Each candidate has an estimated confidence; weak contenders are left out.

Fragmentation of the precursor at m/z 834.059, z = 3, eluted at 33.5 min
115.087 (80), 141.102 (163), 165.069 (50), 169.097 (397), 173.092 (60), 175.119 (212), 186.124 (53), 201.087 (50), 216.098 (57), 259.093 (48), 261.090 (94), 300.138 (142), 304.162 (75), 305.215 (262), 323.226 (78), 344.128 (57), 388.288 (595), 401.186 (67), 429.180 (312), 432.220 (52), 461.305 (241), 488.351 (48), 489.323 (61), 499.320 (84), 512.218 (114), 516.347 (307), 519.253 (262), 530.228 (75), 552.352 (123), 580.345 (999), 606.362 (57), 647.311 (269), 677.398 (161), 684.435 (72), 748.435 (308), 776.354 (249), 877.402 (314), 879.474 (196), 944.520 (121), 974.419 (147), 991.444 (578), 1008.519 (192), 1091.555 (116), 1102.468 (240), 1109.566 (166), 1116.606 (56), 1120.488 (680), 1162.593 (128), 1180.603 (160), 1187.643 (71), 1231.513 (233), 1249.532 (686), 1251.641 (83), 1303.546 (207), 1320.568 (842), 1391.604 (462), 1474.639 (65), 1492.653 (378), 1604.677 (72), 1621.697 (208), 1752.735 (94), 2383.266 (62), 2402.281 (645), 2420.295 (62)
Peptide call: M[+15.9949]K[+304.2071]PAMETAAEENTEQSQER (prob. 98%)
Calculated mass: 2499.1542 Da; Intensity explained: 83%; Order not fixed by the main ion series: M1-K2
Fragment matches: [(141.102, "internal PA-CO"), (169.097, "internal PA"), (173.092, "internal TA"), (175.119, "y1"), (201.087, "internal AE"), (216.098, "internal NT"), (259.093, "internal EE"), (261.090, "internal ME"), (300.138, "internal PAM"), (304.162, "y2"), (305.215, "cleaved tag"), (429.180, "internal PAME"), (432.220, "y3"), (516.347, "b2-CH4SO"), (519.253, "y4"), (530.228, "internal PAMET"), (552.352, "a2"), (580.345, "b2"), (647.311, "y5"), (677.398, "b3"), (684.435, "b4-CH4SO"), (748.435, "b4"), (776.354, "y6"), (877.402, "y7"), (879.474, "b5"), (944.520, "b6-CH4SO"), (974.419, "y8-NH3"), (991.444, "y8"), (1008.519, "b6"), (1091.555, "b7-H2O"), (1102.468, "y9-H2O"), (1109.566, "b7"), (1116.606, "b8-CH4SO"), (1120.488, "y9"), (1162.593, "b8-H2O"), (1180.603, "b8"), (1187.643, "b9-CH4SO"), (1231.513, "y10-H2O"), (1249.532, "y10"), (1251.641, "b9"), (1303.546, "y11-NH3"), (1320.568, "y11"), (1391.604, "y12"), (1474.639, "y13-H2O"), (1492.653, "y13"), (1604.677, "y14-NH3"), (1621.697, "y14"), (1752.735, "y15")]

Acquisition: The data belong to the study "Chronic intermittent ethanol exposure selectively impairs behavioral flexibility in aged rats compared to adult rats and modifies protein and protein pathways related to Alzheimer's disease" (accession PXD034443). The biological source of the sample is Rattus norvegicus. Sample details: material: hippocampus; time: young adult (8 weeks old at start); tmt mix: ethanol gavage and water gavage rats; fraction: 3. The proteins were cleaved with trypsin. MS instrument: Q Exactive HF.